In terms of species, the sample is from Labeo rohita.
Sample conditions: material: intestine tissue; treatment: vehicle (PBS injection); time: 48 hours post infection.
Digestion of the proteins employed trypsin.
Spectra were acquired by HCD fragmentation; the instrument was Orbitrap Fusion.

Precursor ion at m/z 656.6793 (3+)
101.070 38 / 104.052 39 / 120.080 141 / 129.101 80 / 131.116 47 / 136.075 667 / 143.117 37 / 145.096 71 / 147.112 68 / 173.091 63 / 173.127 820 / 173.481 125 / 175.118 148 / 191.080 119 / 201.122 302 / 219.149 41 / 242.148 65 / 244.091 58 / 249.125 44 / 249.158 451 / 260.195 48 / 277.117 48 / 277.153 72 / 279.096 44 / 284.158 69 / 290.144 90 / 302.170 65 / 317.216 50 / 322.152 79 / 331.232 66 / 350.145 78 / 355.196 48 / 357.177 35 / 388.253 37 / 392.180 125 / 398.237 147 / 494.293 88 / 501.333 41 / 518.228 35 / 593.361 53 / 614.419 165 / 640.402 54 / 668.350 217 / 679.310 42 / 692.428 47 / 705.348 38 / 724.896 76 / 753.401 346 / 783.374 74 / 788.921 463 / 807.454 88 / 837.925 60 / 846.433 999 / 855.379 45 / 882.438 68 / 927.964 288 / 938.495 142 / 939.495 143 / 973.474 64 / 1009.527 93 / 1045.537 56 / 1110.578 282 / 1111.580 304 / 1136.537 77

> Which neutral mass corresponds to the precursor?
That works out to 1967.016 Da: (m/z − 1.00728) × 3.

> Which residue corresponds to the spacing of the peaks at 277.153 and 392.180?
Between the peaks lies a gap of 115.027, matching aspartate (D), for which the residue mass is 115.027.

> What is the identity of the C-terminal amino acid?
R, that is, arginine.

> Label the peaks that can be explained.
846.433 y15(2+), 136.075 imm Y, 788.921 y14(2+), 249.158 a2, 753.401 y13(2+), 927.964 y16(2+), 668.350 y11(2+), 175.118 y1, 120.080 imm F, 392.180 b3, 290.144 y2, 724.896 y12(2+), 277.153 b2, 242.148 internal-AGI, 837.925 y15-17(2+), 244.091 internal-DAG, 1045.537 y8-17, 279.096 internal-YD, 357.177 internal-DAGI

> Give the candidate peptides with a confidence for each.
LYDAGISSVFLLNREDR (almost certain)
Likely co-fragmented peptide: TVTAMDVVYALK/2 at m/z 655.86, with 147.112 y1, 201.122 b2, 260.195 y2, 302.170 b3, 331.232 y3, 494.293 y4, 593.361 y5, 692.428 y6, 807.454 y7, 938.495 y8, 1009.527 y9, 1110.578 y10